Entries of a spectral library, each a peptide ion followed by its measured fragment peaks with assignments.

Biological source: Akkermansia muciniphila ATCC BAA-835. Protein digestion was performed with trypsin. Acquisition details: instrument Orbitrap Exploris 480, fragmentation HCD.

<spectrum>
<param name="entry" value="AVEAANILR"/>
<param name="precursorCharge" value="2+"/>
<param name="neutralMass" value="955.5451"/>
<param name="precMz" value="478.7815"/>
<peaks>
<ion mz="102.055" intensity="3" ann="immonium E"/>
<ion mz="129.102" intensity="3"/>
<ion mz="143.118" intensity="67" ann="a2"/>
<ion mz="155.082" intensity="2"/>
<ion mz="157.133" intensity="2"/>
<ion mz="171.113" intensity="30" ann="b2"/>
<ion mz="173.092" intensity="2" ann="EA-CO internal"/>
<ion mz="175.119" intensity="9" ann="y1"/>
<ion mz="183.077" intensity="2" ann="EA-H2O internal"/>
<ion mz="186.088" intensity="2" ann="AN internal"/>
<ion mz="201.087" intensity="2" ann="EA internal"/>
<ion mz="201.123" intensity="3" ann="VE-CO internal"/>
<ion mz="229.118" intensity="3" ann="VE internal"/>
<ion mz="254.115" intensity="1"/>
<ion mz="271.176" intensity="1" ann="y2-NH3"/>
<ion mz="288.203" intensity="6" ann="y2"/>
<ion mz="300.155" intensity="7" ann="b3"/>
<ion mz="323.137" intensity="1"/>
<ion mz="328.152" intensity="1"/>
<ion mz="368.157" intensity="2"/>
<ion mz="371.192" intensity="2" ann="b4"/>
<ion mz="386.168" intensity="2" ann="EAAN internal"/>
<ion mz="400.256" intensity="1"/>
<ion mz="401.287" intensity="6" ann="y3"/>
<ion mz="448.252" intensity="1"/>
<ion mz="481.243" intensity="2"/>
<ion mz="498.302" intensity="2" ann="y4-NH3"/>
<ion mz="515.330" intensity="12" ann="y4"/>
<ion mz="526.293" intensity="1"/>
<ion mz="549.305" intensity="1"/>
<ion mz="569.337" intensity="2" ann="y5-NH3"/>
<ion mz="586.247" intensity="1"/>
<ion mz="586.367" intensity="26" ann="y5"/>
<ion mz="657.404" intensity="45" ann="y6"/>
<ion mz="768.435" intensity="8" ann="y7-H2O"/>
<ion mz="771.462" intensity="1"/>
<ion mz="786.447" intensity="100" ann="y7"/>
<ion mz="787.267" intensity="1"/>
<ion mz="885.516" intensity="1" ann="y8"/>
</peaks>
</spectrum>
Confidence: 99%

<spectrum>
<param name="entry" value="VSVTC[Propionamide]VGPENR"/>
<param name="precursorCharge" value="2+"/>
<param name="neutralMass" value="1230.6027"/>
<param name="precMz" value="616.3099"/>
<peaks>
<ion mz="101.071" intensity="5"/>
<ion mz="102.055" intensity="4" ann="immonium E"/>
<ion mz="104.053" intensity="5"/>
<ion mz="110.071" intensity="17"/>
<ion mz="129.102" intensity="31"/>
<ion mz="130.086" intensity="4"/>
<ion mz="147.059" intensity="4"/>
<ion mz="147.113" intensity="6"/>
<ion mz="159.113" intensity="12" ann="a2"/>
<ion mz="169.097" intensity="5" ann="b2-H2O"/>
<ion mz="173.129" intensity="4" ann="VT-CO internal"/>
<ion mz="175.119" intensity="8" ann="y1"/>
<ion mz="185.165" intensity="20"/>
<ion mz="187.108" intensity="18" ann="b2"/>
<ion mz="201.124" intensity="7" ann="VT internal"/>
<ion mz="213.160" intensity="6"/>
<ion mz="240.134" intensity="4"/>
<ion mz="247.075" intensity="5"/>
<ion mz="268.166" intensity="16" ann="b3-H2O"/>
<ion mz="270.145" intensity="11" ann="SVT-H2O internal"/>
<ion mz="276.102" intensity="7" ann="TC[Propionamide] internal"/>
<ion mz="288.157" intensity="6" ann="SVT internal"/>
<ion mz="289.161" intensity="8" ann="y2"/>
<ion mz="328.186" intensity="4"/>
<ion mz="339.165" intensity="4"/>
<ion mz="357.161" intensity="4" ann="VTC[Propionamide]-H2O internal"/>
<ion mz="369.215" intensity="8" ann="b4-H2O"/>
<ion mz="375.168" intensity="4" ann="VTC[Propionamide] internal"/>
<ion mz="376.254" intensity="4"/>
<ion mz="387.225" intensity="7" ann="b4"/>
<ion mz="401.215" intensity="6"/>
<ion mz="423.201" intensity="5" ann="y7++"/>
<ion mz="438.236" intensity="9"/>
<ion mz="456.247" intensity="5"/>
<ion mz="473.733" intensity="8"/>
<ion mz="489.277" intensity="5"/>
<ion mz="515.258" intensity="24" ann="y4"/>
<ion mz="532.256" intensity="4"/>
<ion mz="537.801" intensity="43"/>
<ion mz="539.563" intensity="5"/>
<ion mz="555.242" intensity="4"/>
<ion mz="572.279" intensity="100" ann="y5"/>
<ion mz="607.818" intensity="4"/>
<ion mz="661.297" intensity="6"/>
<ion mz="671.348" intensity="49" ann="y6"/>
<ion mz="694.351" intensity="6"/>
<ion mz="717.379" intensity="4"/>
<ion mz="744.335" intensity="5"/>
<ion mz="759.876" intensity="10"/>
<ion mz="788.428" intensity="5"/>
<ion mz="789.355" intensity="7"/>
<ion mz="808.376" intensity="4"/>
<ion mz="808.855" intensity="8"/>
<ion mz="816.890" intensity="6"/>
<ion mz="817.385" intensity="24"/>
<ion mz="834.422" intensity="5"/>
<ion mz="845.395" intensity="51" ann="y7"/>
<ion mz="873.931" intensity="10"/>
<ion mz="946.443" intensity="72" ann="y8"/>
<ion mz="977.542" intensity="8"/>
<ion mz="998.515" intensity="6"/>
<ion mz="999.522" intensity="6"/>
<ion mz="1045.510" intensity="15" ann="y9"/>
<ion mz="1132.545" intensity="13" ann="y10"/>
</peaks>
</spectrum>
Confidence: 90%

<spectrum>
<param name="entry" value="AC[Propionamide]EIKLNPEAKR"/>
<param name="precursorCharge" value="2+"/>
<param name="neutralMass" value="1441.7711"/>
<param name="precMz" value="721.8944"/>
<peaks>
<ion mz="104.053" intensity="15"/>
<ion mz="110.071" intensity="17"/>
<ion mz="129.102" intensity="100"/>
<ion mz="175.119" intensity="13" ann="y1"/>
<ion mz="218.096" intensity="6" ann="a2"/>
<ion mz="246.091" intensity="8" ann="b2"/>
<ion mz="260.143" intensity="11"/>
<ion mz="270.108" intensity="15"/>
<ion mz="289.162" intensity="17"/>
<ion mz="339.176" intensity="7"/>
<ion mz="367.172" intensity="9"/>
<ion mz="375.133" intensity="25" ann="b3"/>
<ion mz="418.205" intensity="14"/>
<ion mz="474.727" intensity="7"/>
<ion mz="476.235" intensity="6"/>
<ion mz="478.290" intensity="5" ann="y8++"/>
<ion mz="488.216" intensity="7" ann="b4"/>
<ion mz="504.231" intensity="9"/>
<ion mz="517.272" intensity="10"/>
<ion mz="531.286" intensity="38"/>
<ion mz="531.771" intensity="5"/>
<ion mz="534.831" intensity="7" ann="y9++"/>
<ion mz="574.785" intensity="5"/>
<ion mz="599.333" intensity="7"/>
<ion mz="600.346" intensity="19" ann="y5"/>
<ion mz="626.306" intensity="9"/>
<ion mz="630.362" intensity="28"/>
<ion mz="632.290" intensity="9"/>
<ion mz="639.306" intensity="8"/>
<ion mz="686.375" intensity="10" ann="y11++"/>
<ion mz="703.338" intensity="11"/>
<ion mz="712.865" intensity="5"/>
<ion mz="713.372" intensity="10"/>
<ion mz="714.389" intensity="20" ann="y6"/>
<ion mz="716.024" intensity="8"/>
<ion mz="716.356" intensity="7"/>
<ion mz="729.397" intensity="8" ann="b6"/>
<ion mz="741.392" intensity="6"/>
<ion mz="758.416" intensity="24"/>
<ion mz="763.364" intensity="7"/>
<ion mz="767.365" intensity="10"/>
<ion mz="769.390" intensity="14"/>
<ion mz="785.999" intensity="6"/>
<ion mz="802.397" intensity="6"/>
<ion mz="827.475" intensity="32" ann="y7"/>
<ion mz="829.933" intensity="9"/>
<ion mz="837.921" intensity="9"/>
<ion mz="843.440" intensity="7" ann="b7"/>
<ion mz="869.448" intensity="8"/>
<ion mz="873.441" intensity="7"/>
<ion mz="886.474" intensity="19"/>
<ion mz="898.467" intensity="10"/>
<ion mz="908.959" intensity="6"/>
<ion mz="943.467" intensity="11"/>
<ion mz="943.964" intensity="16"/>
<ion mz="952.472" intensity="50"/>
<ion mz="955.569" intensity="29" ann="y8"/>
<ion mz="1015.517" intensity="10"/>
<ion mz="1016.523" intensity="14"/>
<ion mz="1068.656" intensity="11" ann="y9"/>
<ion mz="1102.549" intensity="21"/>
<ion mz="1197.694" intensity="11" ann="y10"/>
<ion mz="1272.655" intensity="20"/>
<ion mz="1400.716" intensity="10"/>
</peaks>
</spectrum>
Confidence: 90%